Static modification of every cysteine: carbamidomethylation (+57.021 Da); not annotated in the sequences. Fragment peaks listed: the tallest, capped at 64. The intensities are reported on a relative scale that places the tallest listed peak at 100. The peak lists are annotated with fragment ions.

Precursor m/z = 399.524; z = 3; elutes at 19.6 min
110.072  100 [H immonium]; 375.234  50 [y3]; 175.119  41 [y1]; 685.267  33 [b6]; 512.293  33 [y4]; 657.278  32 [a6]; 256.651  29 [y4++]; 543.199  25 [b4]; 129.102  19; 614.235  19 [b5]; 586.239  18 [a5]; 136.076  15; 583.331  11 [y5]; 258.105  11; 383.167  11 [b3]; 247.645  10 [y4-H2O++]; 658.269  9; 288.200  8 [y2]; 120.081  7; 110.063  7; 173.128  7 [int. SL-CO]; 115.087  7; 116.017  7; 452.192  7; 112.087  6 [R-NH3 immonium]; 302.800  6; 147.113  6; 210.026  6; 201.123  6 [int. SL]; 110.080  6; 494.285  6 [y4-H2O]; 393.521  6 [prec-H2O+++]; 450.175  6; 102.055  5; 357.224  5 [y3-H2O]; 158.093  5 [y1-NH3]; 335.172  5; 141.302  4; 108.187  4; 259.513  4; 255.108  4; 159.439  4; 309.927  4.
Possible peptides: {"[Gln->pyro-Glu]-QRDCAAHSLR": "very strong, 99%"}
Mods: cyclisation to pyroglutamate on the N-terminus; Calculated monoisotopic mass: 1195.5516 Da; Intensity explained: 75%; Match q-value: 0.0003; Neutral mass: 1195.550 Da; Residues whose order the peaks leave open: Q1-D3

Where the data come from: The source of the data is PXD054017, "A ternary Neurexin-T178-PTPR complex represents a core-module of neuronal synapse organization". The study's record names Mus musculus and Rattus norvegicus. Cleaved with trypsin.